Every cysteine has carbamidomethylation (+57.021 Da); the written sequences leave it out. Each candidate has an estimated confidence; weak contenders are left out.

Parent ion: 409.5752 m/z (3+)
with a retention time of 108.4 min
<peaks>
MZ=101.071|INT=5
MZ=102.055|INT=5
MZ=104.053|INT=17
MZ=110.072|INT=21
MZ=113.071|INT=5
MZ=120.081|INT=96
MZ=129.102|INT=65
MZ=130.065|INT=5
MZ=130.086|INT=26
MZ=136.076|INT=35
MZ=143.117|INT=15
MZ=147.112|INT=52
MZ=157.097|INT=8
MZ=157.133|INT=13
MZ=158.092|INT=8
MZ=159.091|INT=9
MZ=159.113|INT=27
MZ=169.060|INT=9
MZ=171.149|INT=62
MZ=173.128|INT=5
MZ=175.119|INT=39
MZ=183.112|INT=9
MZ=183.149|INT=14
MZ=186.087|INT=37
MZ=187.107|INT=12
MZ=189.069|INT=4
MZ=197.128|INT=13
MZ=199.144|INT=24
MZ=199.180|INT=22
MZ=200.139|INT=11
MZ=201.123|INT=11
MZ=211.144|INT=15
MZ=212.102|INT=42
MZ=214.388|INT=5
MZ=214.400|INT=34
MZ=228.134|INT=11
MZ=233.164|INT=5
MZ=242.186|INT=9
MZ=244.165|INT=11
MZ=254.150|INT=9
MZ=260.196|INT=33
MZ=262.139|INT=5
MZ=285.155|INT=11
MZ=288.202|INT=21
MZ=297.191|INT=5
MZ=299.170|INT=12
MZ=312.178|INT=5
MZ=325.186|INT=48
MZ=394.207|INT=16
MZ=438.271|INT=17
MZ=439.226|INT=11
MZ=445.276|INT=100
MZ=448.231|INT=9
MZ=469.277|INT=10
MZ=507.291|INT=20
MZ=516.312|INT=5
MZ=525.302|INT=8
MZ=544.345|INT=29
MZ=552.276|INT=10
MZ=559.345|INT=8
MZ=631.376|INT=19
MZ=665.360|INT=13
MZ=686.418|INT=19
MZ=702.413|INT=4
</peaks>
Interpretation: LPNISASVGQLK
Certainty: very high
Modifications: none; Calculated mass: 1225.7030 Da; Error: +0.6 ppm; Share of listed intensity explained: 40%; Cleavages seen: 9 of 11; Order taken from the database: L1-P2, G9-Q10
Ion assignments: 101.071: imm. Q, 129.102: y1-18, 130.086: y1-17, 147.112: y1, 183.149: a2, 211.144: b2, 242.186: y2-18, 260.196: y2, 285.155: internal VGQ, 297.191: a3, 299.170: internal GQL, 325.186: b3, 438.271: b4, 445.276: y4, 507.291: b5-18, 525.302: b5, 544.345: y5, 631.376: y6, 665.360: b7-18, 702.413: y7

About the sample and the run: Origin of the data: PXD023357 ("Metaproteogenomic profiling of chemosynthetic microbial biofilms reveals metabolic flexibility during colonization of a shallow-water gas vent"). Protease: trypsin.